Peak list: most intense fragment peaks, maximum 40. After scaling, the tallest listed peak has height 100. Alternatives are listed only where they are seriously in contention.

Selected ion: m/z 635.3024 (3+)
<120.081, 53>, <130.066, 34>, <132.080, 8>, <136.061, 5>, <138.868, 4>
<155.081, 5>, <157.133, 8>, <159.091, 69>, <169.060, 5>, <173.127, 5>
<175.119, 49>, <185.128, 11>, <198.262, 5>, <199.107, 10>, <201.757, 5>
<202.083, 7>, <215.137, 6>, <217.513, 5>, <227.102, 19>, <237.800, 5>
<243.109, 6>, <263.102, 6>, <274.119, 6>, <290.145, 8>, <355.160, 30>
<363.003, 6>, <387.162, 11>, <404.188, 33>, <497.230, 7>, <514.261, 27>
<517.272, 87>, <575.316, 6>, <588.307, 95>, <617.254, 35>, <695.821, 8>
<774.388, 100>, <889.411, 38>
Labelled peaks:
y1 +R: 175.119
y2 +D: 290.145
y3 +N: 404.188
y4 +I: 517.272
y5 +A: 588.307
y6 +W: 774.388
y7 +D: 889.411
y11²⁺: 695.821
b2 +LA: 185.128
b5 +SNQ: 514.261
y3-NH3: 387.162
b5-NH3: 497.230
a2: 157.133
internal-PE-CO: 199.107
internal-SN: 202.083
internal-PE: 227.102
internal-NQ: 243.109
internal-FD: 263.102
internal-QPE: 355.160
internal-PEQFD: 617.254
immonium F: 120.081
immonium W: 159.091
Suggested sequence: LASNQPEQFDWAINDR, 99%
Mods: none
Elemental formula: C83H122N24O28
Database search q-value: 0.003
Species: Homo sapiens
Specificity: one end was not made by the enzyme
Residues the ladder does not order: L1-A2, S3-Q5, P6-F9

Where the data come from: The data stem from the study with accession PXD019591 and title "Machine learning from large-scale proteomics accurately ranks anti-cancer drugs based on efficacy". The sample was sourced from Homo sapiens. Experimental condition: material: cancer cell line. Enzyme: trypsin. The instrument was Q Exactive Plus.